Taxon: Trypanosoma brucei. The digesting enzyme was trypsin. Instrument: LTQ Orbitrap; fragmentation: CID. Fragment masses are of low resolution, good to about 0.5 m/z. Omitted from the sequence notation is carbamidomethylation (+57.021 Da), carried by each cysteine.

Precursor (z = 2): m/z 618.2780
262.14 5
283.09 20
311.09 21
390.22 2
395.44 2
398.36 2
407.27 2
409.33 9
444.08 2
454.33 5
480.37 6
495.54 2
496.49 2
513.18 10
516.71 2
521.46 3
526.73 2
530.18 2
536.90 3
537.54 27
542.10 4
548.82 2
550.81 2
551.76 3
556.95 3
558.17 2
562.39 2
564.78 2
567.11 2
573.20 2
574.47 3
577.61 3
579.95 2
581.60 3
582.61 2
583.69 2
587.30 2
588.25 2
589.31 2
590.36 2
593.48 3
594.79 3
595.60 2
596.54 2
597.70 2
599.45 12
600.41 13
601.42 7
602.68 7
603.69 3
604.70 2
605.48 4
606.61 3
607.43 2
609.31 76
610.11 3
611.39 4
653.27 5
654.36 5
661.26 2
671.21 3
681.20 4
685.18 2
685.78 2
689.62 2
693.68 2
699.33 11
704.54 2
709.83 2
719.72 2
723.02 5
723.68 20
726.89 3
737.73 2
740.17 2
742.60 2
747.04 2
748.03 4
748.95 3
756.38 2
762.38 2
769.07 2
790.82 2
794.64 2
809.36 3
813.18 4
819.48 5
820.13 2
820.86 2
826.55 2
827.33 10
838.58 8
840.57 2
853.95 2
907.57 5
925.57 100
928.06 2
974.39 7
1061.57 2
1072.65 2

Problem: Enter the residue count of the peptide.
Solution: Residue count: 10.

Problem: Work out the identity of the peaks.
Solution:
262.14: y2
283.09: a2
311.09: b2
409.33: y3
480.37: y4
513.18: b4
609.31: precursor-H2O^2+
699.33: b5
723.68: y6
809.36: b7-H2O
827.33: b7
838.58: y7
925.57: y8
974.39: b8
1072.65: y9

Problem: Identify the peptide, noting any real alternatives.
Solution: YFSDWGAFSR
Match probability: 0.99

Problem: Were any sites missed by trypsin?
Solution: None present.

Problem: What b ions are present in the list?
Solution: b2, b4, b5, b7 and b8.

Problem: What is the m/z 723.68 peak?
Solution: The ion observed at m/z 723.68 is y6. It represents the last 6 residues (WGAFSR), charge 1+.